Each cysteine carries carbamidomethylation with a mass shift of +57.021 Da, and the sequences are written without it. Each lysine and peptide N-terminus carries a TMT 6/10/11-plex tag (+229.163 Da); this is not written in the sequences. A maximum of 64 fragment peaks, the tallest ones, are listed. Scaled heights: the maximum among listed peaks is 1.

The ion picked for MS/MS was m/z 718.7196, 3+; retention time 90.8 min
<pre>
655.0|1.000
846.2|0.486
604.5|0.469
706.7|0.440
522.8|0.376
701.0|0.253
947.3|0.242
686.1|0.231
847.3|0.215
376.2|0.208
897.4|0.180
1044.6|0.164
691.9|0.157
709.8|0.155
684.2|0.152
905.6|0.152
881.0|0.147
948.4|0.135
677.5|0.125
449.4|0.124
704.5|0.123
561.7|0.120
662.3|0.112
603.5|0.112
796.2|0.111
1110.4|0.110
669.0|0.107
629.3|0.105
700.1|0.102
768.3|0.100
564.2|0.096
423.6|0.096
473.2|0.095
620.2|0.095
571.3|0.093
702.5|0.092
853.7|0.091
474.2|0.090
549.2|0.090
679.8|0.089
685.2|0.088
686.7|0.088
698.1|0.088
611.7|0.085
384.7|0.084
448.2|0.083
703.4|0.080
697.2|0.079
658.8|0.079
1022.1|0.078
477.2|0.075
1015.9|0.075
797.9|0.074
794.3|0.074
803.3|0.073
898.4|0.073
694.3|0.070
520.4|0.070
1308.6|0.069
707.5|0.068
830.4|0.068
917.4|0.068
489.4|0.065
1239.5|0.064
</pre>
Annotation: y3 +SWR at 448.2, y4 +T at 549.2, y5 +A at 620.2, y7 +PE at 846.2, y7²⁺ at 423.6, y8 +T at 947.3, y9 +Y at 1110.4, y10²⁺ +F at 629.3, b7 at 897.4, b8 +F at 1044.6, b8²⁺ at 522.8, b9²⁺ +Y at 604.5, b10 +T at 1308.6, b10²⁺ at 655.0, b13²⁺ +PEA at 803.3, b14²⁺ +T at 853.7, y10-H2O at 1239.5, b13-H2O²⁺ at 794.3, b12²⁺ or b6 at 768.3, y7 iso1 at 847.3, b7 iso1 at 898.4, y8 iso1 at 948.4
Candidate peptides:
1) AGLLALEFYTPEATSWR | very high, 99%
Calculated monoisotopic mass: 2153.1360 Da
Share of listed intensity explained: 47%
Order taken from the database: A1-E7, P11-E12, S15-R17

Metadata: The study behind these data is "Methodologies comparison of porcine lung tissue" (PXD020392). The sample analysed here came from Sus scrofa domesticus. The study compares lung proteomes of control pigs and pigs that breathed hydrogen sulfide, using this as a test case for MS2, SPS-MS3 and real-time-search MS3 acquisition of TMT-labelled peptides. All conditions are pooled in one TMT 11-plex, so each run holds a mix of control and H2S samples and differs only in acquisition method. Recorded for this sample: material: lung tissue; tmt mix: control and hydrogen sulfide inhalation lung samples; fraction: fraction 4. Protein cleavage by trypsin. Setup: Orbitrap Fusion Lumos, CID. Fragments were measured at unit resolution, so match them within 0.5 m/z.